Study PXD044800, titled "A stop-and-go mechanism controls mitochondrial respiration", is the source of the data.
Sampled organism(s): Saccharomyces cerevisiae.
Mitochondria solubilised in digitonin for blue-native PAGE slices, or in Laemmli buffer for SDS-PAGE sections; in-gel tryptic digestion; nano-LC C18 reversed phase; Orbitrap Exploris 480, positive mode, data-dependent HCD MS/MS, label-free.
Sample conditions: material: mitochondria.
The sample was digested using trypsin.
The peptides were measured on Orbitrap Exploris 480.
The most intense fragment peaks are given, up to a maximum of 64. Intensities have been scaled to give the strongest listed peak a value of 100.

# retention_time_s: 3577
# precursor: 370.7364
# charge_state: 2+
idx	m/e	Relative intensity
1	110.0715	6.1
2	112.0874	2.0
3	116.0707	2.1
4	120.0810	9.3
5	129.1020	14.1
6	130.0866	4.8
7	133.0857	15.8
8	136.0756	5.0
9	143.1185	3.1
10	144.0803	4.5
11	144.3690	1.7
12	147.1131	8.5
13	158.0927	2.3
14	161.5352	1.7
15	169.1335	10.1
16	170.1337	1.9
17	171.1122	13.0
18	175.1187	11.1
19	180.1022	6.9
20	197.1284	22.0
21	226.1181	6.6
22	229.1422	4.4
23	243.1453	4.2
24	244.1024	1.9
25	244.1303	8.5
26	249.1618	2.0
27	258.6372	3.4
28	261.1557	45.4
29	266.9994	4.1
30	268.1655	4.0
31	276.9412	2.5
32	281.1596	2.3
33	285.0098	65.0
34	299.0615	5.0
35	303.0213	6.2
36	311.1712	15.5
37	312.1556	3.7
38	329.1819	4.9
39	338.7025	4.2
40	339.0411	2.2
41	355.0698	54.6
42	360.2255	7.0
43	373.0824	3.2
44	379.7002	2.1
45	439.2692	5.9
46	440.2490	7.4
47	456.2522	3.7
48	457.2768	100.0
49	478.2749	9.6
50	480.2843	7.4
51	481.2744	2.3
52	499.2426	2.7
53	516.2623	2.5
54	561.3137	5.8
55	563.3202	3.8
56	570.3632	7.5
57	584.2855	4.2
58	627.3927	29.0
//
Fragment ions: 129.1020: y1-H2O | 130.0866: y1-NH3 | 143.1185: a2 | 147.1131: y1 | 171.1122: b2 | 229.1422: y4^2 | 243.1453: y2-H2O | 244.1303: y2-NH3 | 261.1557: y2 | 268.1655: GIP internal | 311.1712: PVN internal | 360.2255: y3 | 439.2692: y4-H2O | 440.2490: y4-NH3 | 457.2768: y4 | 570.3632: y5
Best candidate: IGIPVNK
Chance of being right: 0.99
Theoretical neutral mass: 739.4592 Da
Precursor mass error: -1.3 ppm
Protein: Cytochrome b-c1 complex subunit 2, mitochondrial (QCR2, P07257)
Species: Saccharomyces cerevisiae
Observed mass: 739.458 Da
Order not fixed by the main ion series: I1-G2